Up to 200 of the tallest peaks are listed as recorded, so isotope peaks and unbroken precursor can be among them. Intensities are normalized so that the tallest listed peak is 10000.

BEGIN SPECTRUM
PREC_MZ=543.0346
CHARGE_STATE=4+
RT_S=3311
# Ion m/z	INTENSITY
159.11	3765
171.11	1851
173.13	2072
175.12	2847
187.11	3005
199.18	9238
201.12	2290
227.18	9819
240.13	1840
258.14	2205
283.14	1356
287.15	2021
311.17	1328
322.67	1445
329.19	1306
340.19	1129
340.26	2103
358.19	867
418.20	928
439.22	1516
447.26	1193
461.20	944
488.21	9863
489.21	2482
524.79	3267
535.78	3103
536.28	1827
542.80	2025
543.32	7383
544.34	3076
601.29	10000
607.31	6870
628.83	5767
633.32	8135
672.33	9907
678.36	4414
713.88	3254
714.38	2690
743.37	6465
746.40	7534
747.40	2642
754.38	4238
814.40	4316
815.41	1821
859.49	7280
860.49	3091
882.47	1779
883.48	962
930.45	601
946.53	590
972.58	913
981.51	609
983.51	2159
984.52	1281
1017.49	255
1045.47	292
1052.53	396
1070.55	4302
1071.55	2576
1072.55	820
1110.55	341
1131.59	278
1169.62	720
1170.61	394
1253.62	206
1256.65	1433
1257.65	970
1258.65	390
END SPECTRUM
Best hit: SREDLAAAVSVSTKFPAYEK - very high, 99%
Modified residues: none
Elemental formula: C96H153N25O32
Precursor error: -0.9 ppm
Cleavages seen: 13 of 19
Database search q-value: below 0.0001
From protein: Tight junction protein 2 (Tjp2, Q9Z0U1)
Protein's organism: Mus musculus
Neutral mass: 2168.109 Da
Order taken from the database: S1-D4, P16-A17, Y18-K20
Peak labels: [(439.22, "y3 +YEK"), (607.31, "y5 +PA"), (754.38, "y6 +F"), (882.47, "y7 +K"), (983.51, "y8 +T"), (1070.55, "y9 +S"), (535.78, "y9++"), (1169.62, "y10 +V"), (1256.65, "y11 +S"), (628.83, "y11++"), (678.36, "y12++ +V"), (713.88, "y13++ +A"), (488.21, "b4"), (601.29, "b5 +L"), (672.33, "b6 +A"), (743.37, "b7 +A"), (814.40, "b8 +A"), (258.14, "y2-H2O"), (1052.53, "y9-H2O"), (159.11, "int VS-CO"), (171.11, "int AV"), (187.11, "int VS"), (461.20, "int PAYE"), (489.21, "b4 M+1"), (536.28, "y9++ M+1"), (714.38, "y13++ M+1"), (815.41, "b8 M+1"), (883.48, "y7 M+1"), (984.52, "y8 M+1"), (1071.55, "y9 M+1"), (1072.55, "y9 M+2"), (1170.61, "y10 M+1"), (1257.65, "y11 M+1"), (1258.65, "y11 M+2")]

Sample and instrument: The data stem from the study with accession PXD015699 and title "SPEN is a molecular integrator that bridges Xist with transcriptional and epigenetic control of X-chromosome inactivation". The sample material stems from Mus musculus. Conditions of this sample: material: nuclear extract; extract: GFP-trap immunoprecipitate. Enzymatic digestion was performed using trypsin. Instrument and fragmentation method: Q Exactive HF-X, HCD.